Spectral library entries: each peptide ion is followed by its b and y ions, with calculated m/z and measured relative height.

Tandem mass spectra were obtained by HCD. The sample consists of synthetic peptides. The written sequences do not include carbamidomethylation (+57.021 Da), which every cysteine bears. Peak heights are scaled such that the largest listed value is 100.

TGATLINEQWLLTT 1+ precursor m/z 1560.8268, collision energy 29
230.114 ... 3 [b3]
331.161 ... 7 [b4]
444.245 ... 42 [b5]
557.329 ... 36 [b6]
633.361 ... 3 [y5]
761.419 ... 4 [y6]
800.415 ... 45 [b8]
928.473 ... 62 [b9]
1004.505 ... 3 [y8]
1114.553 ... 100 [b10]
1227.637 ... 89 [b11]
1340.721 ... 35 [b12]
1441.769 ... 12 [b13]

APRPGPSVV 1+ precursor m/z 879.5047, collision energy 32
169.097 ... 3 [b2]
325.198 ... 77 [b3]
401.239 ... 16 [y4]
458.261 ... 3 [y5]
479.272 ... 6 [b5]
555.314 ... 100 [y6]
663.357 ... 6 [b7]
711.415 ... 36 [y7]
762.426 ... 14 [b8]
808.468 ... 6 [y8]

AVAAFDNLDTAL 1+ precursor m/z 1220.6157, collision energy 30
171.113 ... 30 [b2]
242.150 ... 100 [b3]
313.187 ... 80 [b4]
460.255 ... 29 [b5]
575.282 ... 30 [b6]
689.325 ... 22 [b7]
802.409 ... 50 [b8]
917.436 ... 12 [b9]
1018.484 ... 11 [b10]

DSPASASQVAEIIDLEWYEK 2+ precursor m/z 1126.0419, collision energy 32
147.113 ... 16 [y1]
203.066 ... 3 [b2]
276.155 ... 24 [y2]
300.119 ... 14 [b3]
371.156 ... 36 [b4]
439.219 ... 58 [y3]
458.188 ... 23 [b5]
529.225 ... 29 [b6]
616.257 ... 23 [b7]
625.298 ... 100 [y4]
744.316 ... 27 [b8]
754.341 ... 50 [y5]
843.384 ... 47 [b9]
867.425 ... 45 [y6]
914.421 ... 13 [b10]
982.452 ... 64 [y7]
1025.012 ... 19 [y18++]
1043.464 ... 14 [b11]
1095.536 ... 65 [y8]
1156.548 ... 7 [b12]
1208.620 ... 44 [y9]
1337.662 ... 38 [y10]
1408.699 ... 90 [y11]
1507.768 ... 28 [y12]
1635.826 ... 8 [y13]
1722.859 ... 15 [y14]
1793.896 ... 6 [y15]

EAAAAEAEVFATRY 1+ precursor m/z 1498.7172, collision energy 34
201.087 ... 29 [b2]
272.124 ... 55 [b3]
338.182 ... 18 [y2]
343.161 ... 53 [b4]
414.198 ... 49 [b5]
439.230 ... 19 [y3]
510.267 ... 18 [y4]
543.241 ... 70 [b6]
614.278 ... 62 [b7]
657.336 ... 21 [y5]
743.321 ... 65 [b8]
756.404 ... 90 [y6]
842.389 ... 32 [b9]
885.446 ... 9 [y7]
956.484 ... 100 [y8]
989.457 ... 11 [b10]
1085.526 ... 6 [y9]
1156.563 ... 10 [y10]
1227.600 ... 15 [y11]
1298.638 ... 11 [y12]
1317.643 ... 52 [b13]
1369.675 ... 44 [y13]

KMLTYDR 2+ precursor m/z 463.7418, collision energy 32
175.119 ... 31 [y1]
260.143 ... 6 [b2]
290.146 ... 2 [y2]
373.227 ... 4 [b3]
453.209 ... 10 [y3]
554.257 ... 38 [y4]
667.341 ... 100 [y5]
752.365 ... 1 [b6]
798.381 ... 99 [y6]

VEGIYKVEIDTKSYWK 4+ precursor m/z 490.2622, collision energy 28
147.113 ... 12 [y1]
229.118 ... 35 [b2]
286.140 ... 7 [b3]
333.192 ... 5 [y2]
356.195 ... 5 [y5++]
399.224 ... 2 [b4]
406.719 ... 77 [y6++]
464.232 ... 3 [y7++]
466.254 ... 2 [y11+++]
496.255 ... 3 [y3]
520.608 ... 14 [y12+++]
520.774 ... 11 [y8++]
558.303 ... 4 [y13+++]
577.310 ... 100 [y14+++]
583.287 ... 27 [y4]
585.295 ... 10 [y9++]
620.324 ... 45 [y15+++]
634.830 ... 13 [y10++]
690.382 ... 7 [b6]
698.877 ... 11 [y11++]
711.382 ... 4 [y5]
780.409 ... 17 [y12++]
812.430 ... 4 [y6]
813.425 ... 1 [b14++]
865.462 ... 2 [y14++]
918.493 ... 11 [b8]
927.457 ... 5 [y7]
1040.541 ... 1 [y8]
1169.584 ... 1 [y9]
1268.652 ... 2 [y10]

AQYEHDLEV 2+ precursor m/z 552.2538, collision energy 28
118.086 ... 54 [y1]
200.103 ... 70 [b2]
247.129 ... 9 [y2]
372.651 ... 8 [b6++]
493.714 ... 7 [b8++]
612.299 ... 19 [y5]
741.341 ... 12 [y6]
744.295 ... 39 [b6]
857.379 ... 71 [b7]
904.405 ... 65 [y7]
986.421 ... 100 [b8]

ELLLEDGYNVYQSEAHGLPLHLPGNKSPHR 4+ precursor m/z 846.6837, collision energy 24
175.119 ... 3 [y1]
243.134 ... 59 [b2]
356.218 ... 54 [b3]
446.741 ... 10 [y8++]
469.302 ... 13 [b4]
503.283 ... 3 [y9++]
571.812 ... 3 [y10++]
598.345 ... 10 [b5]
649.682 ... 3 [y18+++]
676.881 ... 13 [y12++]
713.372 ... 5 [b6]
746.722 ... 13 [y20+++]
761.934 ... 8 [y14++]
779.745 ... 10 [y21+++]
817.760 ... 23 [y22+++]
830.463 ... 8 [y15++]
865.982 ... 3 [y16++]
872.114 ... 13 [y23+++]
891.121 ... 44 [y24+++]
892.475 ... 36 [y8]
929.463 ... 85 [y25+++]
933.456 ... 3 [b8]
972.478 ... 100 [y26+++]
974.019 ... 5 [y18++]
1010.172 ... 59 [y27+++]
1038.048 ... 8 [y19++]
1047.867 ... 18 [y28+++]
1119.580 ... 18 [y20++]
1226.136 ... 5 [y22++]

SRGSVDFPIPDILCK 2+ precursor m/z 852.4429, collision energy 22
147.113 ... 12 [y1]
307.143 ... 48 [y2]
420.228 ... 17 [y3]
533.312 ... 57 [y4]
602.289 ... 100 [b6]
642.833 ... 10 [b12++]
699.375 ... 8 [b13++]
745.391 ... 83 [y6]
749.358 ... 21 [b7]
779.390 ... 16 [b14++]
955.528 ... 22 [y8]
959.495 ... 90 [b9]
1102.597 ... 76 [y9]
1171.574 ... 53 [b11]
1284.658 ... 19 [b12]
1397.742 ... 34 [b13]
1460.745 ... 10 [y13]
1557.773 ... 13 [b14]

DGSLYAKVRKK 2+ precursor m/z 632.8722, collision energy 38
147.113 ... 29 [y1]
173.056 ... 17 [b2]
260.088 ... 60 [b3]
373.172 ... 12 [b4]
431.309 ... 10 [y3]
446.790 ... 23 [y7++]
530.377 ... 28 [y4]
658.472 ... 41 [y5]
729.509 ... 100 [y6]
892.573 ... 100 [y7]
1005.657 ... 13 [y8]

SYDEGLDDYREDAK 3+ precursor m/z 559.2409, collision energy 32
147.113 ... 20 [y1]
218.150 ... 62 [y2]
251.103 ... 26 [b2]
333.177 ... 4 [y3]
366.130 ... 12 [b3]
391.196 ... 12 [y6++]
448.709 ... 3 [y7++]
462.219 ... 3 [y4]
506.223 ... 7 [y8++]
562.765 ... 7 [y9++]
591.275 ... 46 [y10++]
618.321 ... 4 [y5]
655.797 ... 32 [y11++]
713.310 ... 100 [y12++]
781.384 ... 17 [y6]
794.842 ... 5 [y13++]
896.411 ... 10 [y7]
1011.438 ... 22 [y8]
1124.522 ... 3 [y9]
1181.543 ... 9 [y10]